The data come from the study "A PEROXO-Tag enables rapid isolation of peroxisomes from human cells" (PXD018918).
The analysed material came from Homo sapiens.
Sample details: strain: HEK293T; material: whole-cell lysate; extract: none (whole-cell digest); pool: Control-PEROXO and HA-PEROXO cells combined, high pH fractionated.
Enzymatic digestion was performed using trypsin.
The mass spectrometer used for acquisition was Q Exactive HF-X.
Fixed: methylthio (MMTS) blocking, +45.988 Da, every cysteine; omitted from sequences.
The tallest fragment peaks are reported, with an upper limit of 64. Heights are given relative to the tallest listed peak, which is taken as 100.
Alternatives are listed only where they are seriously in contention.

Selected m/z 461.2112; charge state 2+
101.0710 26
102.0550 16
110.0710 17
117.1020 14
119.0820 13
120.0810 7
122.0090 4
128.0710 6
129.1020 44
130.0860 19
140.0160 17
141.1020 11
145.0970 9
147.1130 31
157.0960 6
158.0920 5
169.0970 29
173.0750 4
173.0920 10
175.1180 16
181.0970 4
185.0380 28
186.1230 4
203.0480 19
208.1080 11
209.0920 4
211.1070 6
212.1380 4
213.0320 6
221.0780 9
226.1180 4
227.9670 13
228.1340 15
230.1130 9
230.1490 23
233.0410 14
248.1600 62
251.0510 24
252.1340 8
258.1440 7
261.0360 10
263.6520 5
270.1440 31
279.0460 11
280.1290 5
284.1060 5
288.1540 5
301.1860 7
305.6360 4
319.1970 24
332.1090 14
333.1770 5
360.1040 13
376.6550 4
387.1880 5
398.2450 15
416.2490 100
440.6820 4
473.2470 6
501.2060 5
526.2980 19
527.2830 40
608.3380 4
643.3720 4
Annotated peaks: 147.1130 (y1+), 248.1600 (y2+), 319.1970 (y3+), 416.2490 (y4+), 643.3720 (y6+), 279.0460 (b2+), 129.1020 (y1-H2O+), 130.0860 (y1-NH3+), 230.1490 (y2-H2O+), 301.1860 (y3-H2O+), 526.2980 (y5-H2O+), 527.2830 (y5-NH3+), 263.6520 (y5-H2O++), 261.0360 (b2-H2O+), 360.1040 (b3-H2O+), 102.0550 (a1+), 251.0510 (a2+), 141.1020 (int. PA-CO), 145.0970 (int. AT-CO), 169.0970 (int. PA), 173.0920 (int. AT), 226.1180 (int. QP), 228.1340 (int. VQ), 252.1340 (int. PAT-H2O), 270.1440 (int. PAT), 101.0710 (Q immonium)
Best match: ECVQPATK
Chance of being right: 0.99
Also possible: n/a
Mass error: -1.9 ppm
Backbone bonds with an ion: 5 of 7
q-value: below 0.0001
Protein match: Sarcoplasmic/endoplasmic reticulum calcium ATPase 2 (ATP2A2, P16615)
Position in protein: 996-1003
Observed mass: 920.408 Da
Residues the ladder does not order: E1-C2, V3-Q4